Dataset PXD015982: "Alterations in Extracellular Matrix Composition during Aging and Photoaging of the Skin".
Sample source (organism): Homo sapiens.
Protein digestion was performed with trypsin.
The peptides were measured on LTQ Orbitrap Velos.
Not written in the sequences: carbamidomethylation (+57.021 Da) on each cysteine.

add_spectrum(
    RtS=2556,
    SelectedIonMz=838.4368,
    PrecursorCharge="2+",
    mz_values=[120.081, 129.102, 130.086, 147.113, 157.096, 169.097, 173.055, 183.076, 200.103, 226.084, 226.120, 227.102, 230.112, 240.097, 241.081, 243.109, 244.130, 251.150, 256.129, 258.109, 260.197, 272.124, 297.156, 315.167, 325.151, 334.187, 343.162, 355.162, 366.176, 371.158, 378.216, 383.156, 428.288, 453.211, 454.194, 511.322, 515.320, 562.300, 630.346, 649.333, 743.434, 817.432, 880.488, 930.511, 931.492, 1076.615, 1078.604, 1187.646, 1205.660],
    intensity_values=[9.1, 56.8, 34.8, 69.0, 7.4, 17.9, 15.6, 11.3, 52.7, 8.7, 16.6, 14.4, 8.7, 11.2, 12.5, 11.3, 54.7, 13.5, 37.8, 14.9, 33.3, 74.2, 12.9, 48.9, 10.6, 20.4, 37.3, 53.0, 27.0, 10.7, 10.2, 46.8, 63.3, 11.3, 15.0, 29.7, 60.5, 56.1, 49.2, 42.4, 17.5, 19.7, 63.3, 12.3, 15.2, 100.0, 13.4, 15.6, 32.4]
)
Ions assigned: y1 +K (147.113); y2 +I (260.197); y4 +PA (428.288); y5 +S (515.320); y6 +D (630.346); y7 +L (743.434); y8 +H (880.488); y10 +PV (1076.615); y11 +E (1205.660); b2 +N(+0.98)G (173.055); b3 +V (272.124); b4 +A (343.162); y1-H2O (129.102); y1-NH3 (130.086); y11-H2O (1187.646); b4-H2O (325.151); b5-H2O (453.211); b5-NH3 (454.194); a3 (244.130); a4 (315.167); internal GV (157.096); internal PA (169.097); internal AQ (200.103); internal EP (227.102); internal QE-H2O (240.097); internal HL (251.150); internal SPA (256.129); internal QE (258.109); internal PVH (334.187); internal QEP (355.162); internal HLD (366.176); internal DSPA (371.158); internal PVHLD (562.300); internal PVHLDS (649.333)
Match: N(+0.98)GVAQEPVHLDSPAIK (confidence 0.95)
Mods: deamidation on N1 | Precursor mass error: +0.8 ppm | Bonds covered: 12 of 15 | Protein's organism: Homo sapiens | Order not shown by the fragments: N1-G2, P7-V8, P13-A14